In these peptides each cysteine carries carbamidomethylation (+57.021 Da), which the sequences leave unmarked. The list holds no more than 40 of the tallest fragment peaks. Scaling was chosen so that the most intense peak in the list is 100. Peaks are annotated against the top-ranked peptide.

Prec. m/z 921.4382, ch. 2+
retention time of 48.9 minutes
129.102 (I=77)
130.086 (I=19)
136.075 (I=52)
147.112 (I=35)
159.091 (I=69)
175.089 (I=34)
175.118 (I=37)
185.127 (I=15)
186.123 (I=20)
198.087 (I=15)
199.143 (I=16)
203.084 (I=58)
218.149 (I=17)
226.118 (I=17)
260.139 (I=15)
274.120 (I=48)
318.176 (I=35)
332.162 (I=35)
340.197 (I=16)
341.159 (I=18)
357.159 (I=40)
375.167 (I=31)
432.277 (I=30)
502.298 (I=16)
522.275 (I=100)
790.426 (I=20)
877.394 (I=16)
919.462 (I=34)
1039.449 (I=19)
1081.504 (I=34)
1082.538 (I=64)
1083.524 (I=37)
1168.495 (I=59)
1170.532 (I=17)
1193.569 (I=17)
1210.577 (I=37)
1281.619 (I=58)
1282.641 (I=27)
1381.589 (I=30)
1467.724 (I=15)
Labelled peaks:
- y1-H2O, 129.10
- y1-NH3, 130.09
- imm Y, 136.08
- y1, 147.11
- imm W, 159.09
- a2, 175.09
- int LA, 185.13
- b2, 203.08
- y2, 218.15
- b3, 274.12
- b4-H2O, 357.16
- b4, 375.17
- y4, 432.28
- y7, 790.43
- y8, 919.46
- y9, 1082.54
- y10-NH3, 1193.57
- y10, 1210.58
- y11, 1281.62
- y12, 1467.72
Best match: MAATWAQYETQETLAK, 0.99
Modifications: none | Chemical formula: C81H124N20O27S | Calculated monoisotopic mass: 1840.8665 Da | Cleavages seen: 11 of 15 | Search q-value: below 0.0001 | Observed mass: 1840.862 Da

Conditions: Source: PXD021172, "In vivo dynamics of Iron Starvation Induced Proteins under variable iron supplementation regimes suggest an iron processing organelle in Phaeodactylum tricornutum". The sample comes from Phaeodactylum tricornutum. The sample: material: cells. Proteolytic enzyme: trypsin. The instrument was Q Exactive Plus.